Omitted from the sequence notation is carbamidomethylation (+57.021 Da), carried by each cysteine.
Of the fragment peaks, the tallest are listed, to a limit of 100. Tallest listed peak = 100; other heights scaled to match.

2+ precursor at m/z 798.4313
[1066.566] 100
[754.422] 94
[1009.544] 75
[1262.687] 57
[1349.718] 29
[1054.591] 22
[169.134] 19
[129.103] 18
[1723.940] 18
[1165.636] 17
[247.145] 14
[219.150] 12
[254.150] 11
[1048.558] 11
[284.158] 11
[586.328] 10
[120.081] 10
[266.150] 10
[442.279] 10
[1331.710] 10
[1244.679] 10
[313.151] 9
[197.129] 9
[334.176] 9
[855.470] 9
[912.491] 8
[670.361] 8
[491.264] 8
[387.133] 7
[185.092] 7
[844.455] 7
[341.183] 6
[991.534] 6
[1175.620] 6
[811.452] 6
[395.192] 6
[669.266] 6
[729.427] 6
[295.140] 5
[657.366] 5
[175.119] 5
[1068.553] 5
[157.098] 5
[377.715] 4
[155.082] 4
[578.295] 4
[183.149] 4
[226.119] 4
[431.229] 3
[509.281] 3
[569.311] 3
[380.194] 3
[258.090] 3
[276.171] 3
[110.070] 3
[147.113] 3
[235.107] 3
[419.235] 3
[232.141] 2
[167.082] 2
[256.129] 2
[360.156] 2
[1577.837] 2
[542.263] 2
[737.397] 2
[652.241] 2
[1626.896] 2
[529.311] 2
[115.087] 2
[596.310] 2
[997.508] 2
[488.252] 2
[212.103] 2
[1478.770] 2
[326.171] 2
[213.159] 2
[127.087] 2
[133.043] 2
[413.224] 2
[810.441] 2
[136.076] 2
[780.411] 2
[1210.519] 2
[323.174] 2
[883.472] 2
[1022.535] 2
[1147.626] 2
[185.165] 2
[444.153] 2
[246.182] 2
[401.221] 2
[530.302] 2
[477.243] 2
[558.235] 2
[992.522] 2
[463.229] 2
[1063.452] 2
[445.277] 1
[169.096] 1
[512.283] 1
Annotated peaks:
m/z 175.119: y(1)+ +R
m/z 232.141: y(2)+ +G
m/z 442.279: y(4)+ +PL
m/z 529.311: y(5)+ +S
m/z 586.328: y(6)+ +G
m/z 657.366: y(7)+ +A
m/z 754.422: y(8)+ +P
m/z 377.715: y(8)++
m/z 855.470: y(9)+ +T
m/z 912.491: y(10)+ +G
m/z 1009.544: y(11)+ +P
m/z 1066.566: y(12)+ +G
m/z 1165.636: y(13)+ +V
m/z 1262.687: y(14)+ +P
m/z 1349.718: y(15)+ +S
m/z 247.145: b(2)+ +VF
m/z 334.176: b(3)+ +S
m/z 431.229: b(4)+ +P
m/z 530.302: b(5)+ +V
m/z 737.397: y(8)-NH3+
m/z 419.235: y(9)-H2O++
m/z 991.534: y(11)-H2O+
m/z 1048.558: y(12)-H2O+
m/z 1147.626: y(13)-H2O+
m/z 1244.679: y(14)-H2O+
m/z 1331.710: y(15)-H2O+
m/z 1478.770: y(16)-H2O+
m/z 512.283: b(5)-H2O+
m/z 569.311: b(6)-H2O+
m/z 992.522: b(11)-H2O+
m/z 219.150: a(2)+
m/z 127.087: int GP-CO
m/z 129.103: int VG-CO
m/z 155.082: int GP
m/z 157.098: int VG
m/z 167.082: int SP-H2O
m/z 169.096: int PA
m/z 169.134: int PV-CO
m/z 185.092: int SP
m/z 197.129: int PV
m/z 212.103: int GPG
m/z 226.119: int PAG
m/z 235.107: int FS
m/z 254.150: int PVG
m/z 256.129: int PGT
m/z 313.151: int GPGT
m/z 341.183: int SPVG
m/z 120.081: immonium F
Suggested sequence: VFSPVGPGTPAGSPLGR [secure, 99%]
Error: +0.8 ppm
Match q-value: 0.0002
Protein: dTDP-6-deoxy-L-talose 4-dehydrogenase (NAD(P)(+)) (tal1, A0ABY3YZP2)
Residues: 154-170

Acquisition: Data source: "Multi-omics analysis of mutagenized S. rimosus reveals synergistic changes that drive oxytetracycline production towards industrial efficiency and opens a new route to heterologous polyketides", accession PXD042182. This one is from Streptomyces rimosus subsp. rimosus. Protease for the digest: trypsin. Source instrument: Q Exactive HF. Multiply charged fragments may be listed at their singly charged m/z, since the data were charge-deconvoluted.